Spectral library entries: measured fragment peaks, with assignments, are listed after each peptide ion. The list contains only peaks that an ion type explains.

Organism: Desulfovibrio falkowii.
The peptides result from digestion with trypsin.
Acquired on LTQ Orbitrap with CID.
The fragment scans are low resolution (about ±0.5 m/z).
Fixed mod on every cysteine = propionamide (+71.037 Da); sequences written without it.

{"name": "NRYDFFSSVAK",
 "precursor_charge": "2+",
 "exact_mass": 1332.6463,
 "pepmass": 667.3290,
 "peak_mz": [218.0,491.2,549.3,594.4,696.3,785.3,786.4,843.2,900.5,912.5,1017.5,1018.5,1063.4,1116.5,1117.5,1187.5],
 "ab": [10.68,28.59,98.34,13.56,14.25,56.10,13.39,21.96,8.18,9.08,34.67,22.35,22.14,100.00,40.31,89.11],
 "ann": ["y2","y5","b4","b10^2","b5","y7","y7 isotope","b6","y8","b7-H2O","b8","b8 isotope","y9","b9","b9 isotope","b10"]}
Est. probability: 99%